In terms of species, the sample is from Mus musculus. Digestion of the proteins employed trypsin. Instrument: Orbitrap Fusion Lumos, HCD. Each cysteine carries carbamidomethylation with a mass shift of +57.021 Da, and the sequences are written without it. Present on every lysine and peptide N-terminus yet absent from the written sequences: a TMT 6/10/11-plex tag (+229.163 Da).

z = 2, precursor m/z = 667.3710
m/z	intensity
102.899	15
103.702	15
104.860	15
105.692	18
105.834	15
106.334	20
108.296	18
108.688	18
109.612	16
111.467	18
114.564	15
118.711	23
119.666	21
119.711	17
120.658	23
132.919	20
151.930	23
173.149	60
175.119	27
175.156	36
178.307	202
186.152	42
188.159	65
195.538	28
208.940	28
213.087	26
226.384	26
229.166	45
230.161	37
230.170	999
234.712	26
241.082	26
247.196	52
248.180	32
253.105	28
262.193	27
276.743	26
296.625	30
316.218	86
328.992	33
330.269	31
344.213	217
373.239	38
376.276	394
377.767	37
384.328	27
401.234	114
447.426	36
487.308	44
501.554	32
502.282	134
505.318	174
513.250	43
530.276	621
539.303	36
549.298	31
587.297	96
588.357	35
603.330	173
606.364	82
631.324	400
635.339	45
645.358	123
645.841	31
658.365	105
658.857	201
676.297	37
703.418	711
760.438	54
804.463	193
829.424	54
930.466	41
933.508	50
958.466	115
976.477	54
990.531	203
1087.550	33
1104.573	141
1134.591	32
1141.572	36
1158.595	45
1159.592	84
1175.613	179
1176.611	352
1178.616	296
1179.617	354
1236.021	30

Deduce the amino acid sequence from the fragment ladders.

From precursor m/z 667.3710 and charge 2+, the neutral mass comes to 1332.727 Da.

y fragments, read from the C-terminus, starting with one water and one proton (19.018):
y1 376.276: +357.258 = K(+229.16)
y2 505.318: +129.042 = E
y3 606.364: +101.046 = T
y4 703.418: +97.054 = P
y5 804.463: +101.045 = T
y6 933.508: +129.045 = E
y7 990.531: +57.023 = G
Delta mass, final y ion to intact peptide (MH+): 343.20 = N with the terminal +229.16

b ladder, read from the N-terminal end, beginning with a proton (1.007):
b1 344.213: +343.206 = N with the terminal +229.16
b2 401.234: +57.021 = G
b3 530.276: +129.042 = E
b4 631.324: +101.048 = T
b6 829.424: +198.100 = a gap (could be P + T, in either order)
b7 958.466: +129.042 = E
The gap from the last b ion to the whole peptide (MH+, less water) is 357.26, which corresponds to K(+229.16)

The peptide NGETPTEK is the match, with a theoretical mass of 1332.729 Da.

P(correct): 0.99
Interpreted peaks:
tag ion 230.17
y4+ 703.42
b3+ 530.28
b4+ 631.32
y1+ 376.28
b1+ 344.21
y7+ 990.53
precursor-NH3++ 658.86
y5+ 804.46
y2+ 505.32
a4+ 603.33
a3+ 502.28
b7+ 958.47
b2+ 401.23
precursor-H2O++ 658.37
a1+ 316.22
y3+ 606.36
b6+ 829.42
y6+ 933.51
y2-H2O+ 487.31
b3-NH3+ 513.25
a7+ 930.47
a2+ 373.24
y3-H2O+ 588.36